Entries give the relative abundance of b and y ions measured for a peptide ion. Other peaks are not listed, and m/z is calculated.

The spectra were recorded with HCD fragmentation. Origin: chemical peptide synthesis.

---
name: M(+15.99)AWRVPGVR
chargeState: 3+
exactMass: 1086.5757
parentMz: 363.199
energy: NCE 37
mass: [175.119,214.634,219.080,274.187,281.134,331.209,342.219,379.194,428.262,435.259,470.777,527.330,561.260]
abundance: [0.67,0.12,0.01,0.05,0.03,0.33,0.13,0.01,1.00,0.16,0.10,0.23,0.02]
annotation: ["y1","y4++","b2","y2","b4++","y3","y6++","b6++","y4","y7++","y8++","y5","b4"]

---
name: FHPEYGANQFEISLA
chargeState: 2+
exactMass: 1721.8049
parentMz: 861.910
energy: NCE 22
mass: [203.139,285.135,290.171,403.255,511.230,522.730,532.298,596.265,660.786,674.293,679.366,717.328,760.844,802.352,817.386,916.395,1044.453,1191.522,1320.564,1433.648,1520.680]
abundance: [0.15,0.12,0.21,0.12,0.02,0.10,0.06,0.13,1.00,0.06,0.04,0.60,0.67,0.08,0.21,0.06,0.15,0.15,0.25,0.25,0.06]
annotation: ["y2","b2","y3","y4","b4","b9++","y5","b10++","b11++","b5","y6","b12++","b13++","b7","b14++","b8","b9","b10","b11","b12","b13"]

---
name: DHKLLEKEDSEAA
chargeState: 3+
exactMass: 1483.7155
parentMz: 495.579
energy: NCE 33
mass: [161.092,253.093,304.182,368.703,381.188,432.751,494.272,497.272,554.785,598.301,607.356,662.823,685.352,698.341,736.399,864.494,993.536]
abundance: [0.75,1.00,0.03,0.01,0.19,0.05,0.21,0.11,0.15,0.16,0.09,0.28,0.01,0.08,0.08,0.02,0.01]
annotation: ["y2","b2","b5++","b6++","b3","b7++","b4","b8++","b9++","b10++","b5","b11++","y12++","b12++","b6","b7","b8"]

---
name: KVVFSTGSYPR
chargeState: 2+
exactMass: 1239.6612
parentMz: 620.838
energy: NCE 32
mass: [175.119,228.171,272.172,327.239,474.307,522.267,579.289,680.336,767.368,914.437,1013.505,1112.573]
abundance: [0.05,0.11,0.05,0.09,0.03,0.04,0.13,0.14,0.45,0.70,1.00,0.30]
annotation: ["y1","b2","y2","b3","b4","y4","y5","y6","y7","y8","y9","y10"]

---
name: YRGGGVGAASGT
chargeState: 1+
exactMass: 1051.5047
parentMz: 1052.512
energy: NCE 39
mass: [120.066,177.087,264.119,320.172,377.193,434.215,491.236,590.305,647.326,676.326,718.363,789.400,876.432,889.449,933.454]
abundance: [0.04,0.11,0.11,1.00,0.18,0.25,0.25,0.11,0.14,0.04,0.14,0.14,0.07,0.25,0.29]
annotation: ["y1","y2","y3","b2","b3","b4","b5","b6","b7","y9","b8","b9","b10","y11","b11"]

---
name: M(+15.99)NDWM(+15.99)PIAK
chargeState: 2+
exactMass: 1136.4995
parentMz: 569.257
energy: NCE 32
mass: [147.113,218.150,262.086,331.234,377.113,428.287,563.192,575.322,710.227,761.401,990.471]
abundance: [0.35,0.49,0.24,0.04,0.20,1.00,0.10,0.29,0.08,0.29,0.09]
annotation: ["y1","y2","b2","y3","b3","y4","b4","y5","b5","y6","y8"]

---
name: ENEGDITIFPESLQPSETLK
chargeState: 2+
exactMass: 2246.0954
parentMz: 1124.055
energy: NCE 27
mass: [244.093,361.245,545.184,658.268,674.372,759.316,802.430,872.400,915.515,1002.512,1019.468,1131.589,1228.642,1375.710,1488.794,1589.842]
abundance: [0.04,0.03,0.08,0.08,0.41,0.11,0.06,0.09,0.04,0.09,0.06,0.04,1.00,0.89,0.17,0.29]
annotation: ["b2","y3","b5","b6","y6","b7","y7","b8","y8","y18++","b9","y10","y11","y12","y13","y14"]

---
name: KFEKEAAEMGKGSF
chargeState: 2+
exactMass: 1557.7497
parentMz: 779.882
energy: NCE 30
mass: [166.086,405.213,438.235,495.256,533.308,577.779,625.316,626.297,642.300,653.827,662.351,697.343,715.835,733.388,755.339,804.425,826.376,897.413,933.468,1026.456,1064.508,1121.530,1154.551,1283.594]
abundance: [0.14,0.39,0.23,0.59,0.36,0.14,0.79,0.37,0.20,0.50,0.18,1.00,0.55,0.27,0.16,0.21,0.29,0.36,0.37,0.25,0.43,0.36,0.18,0.21]
annotation: ["y1","b3","y4","y5","b4","y11++","b11++","y6","y12++","b12++","b5","b13++","y13++","b6","y7","b7","y8","y9","b8","y10","b9","b10","y11","y12"]

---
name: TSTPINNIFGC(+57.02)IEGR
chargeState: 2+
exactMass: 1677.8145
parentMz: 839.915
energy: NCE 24
mass: [189.087,232.140,361.183,474.267,500.271,634.298,691.319,695.351,728.357,745.875,789.391,838.388,841.441,951.472,988.510,1065.515,1179.557,1292.642,1389.694,1447.689]
abundance: [0.01,0.06,0.06,0.03,0.03,0.03,0.16,1.00,0.04,0.28,0.01,0.34,0.05,0.08,0.02,0.09,0.15,0.03,0.15,0.01]
annotation: ["b2","y2","y3","y4","b5","y5","y6","y12++","b7","y13++","y14++","y7","b8","y8","b9","y9","y10","y11","y12","b13"]

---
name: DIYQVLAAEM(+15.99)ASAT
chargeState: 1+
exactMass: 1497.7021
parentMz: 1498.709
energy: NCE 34
mass: [229.118,392.182,520.240,619.309,732.393,803.430,874.467,1003.509]
abundance: [0.29,0.42,0.83,1.00,0.23,0.28,0.14,0.10]
annotation: ["b2","b3","b4","b5","b6","b7","b8","b9"]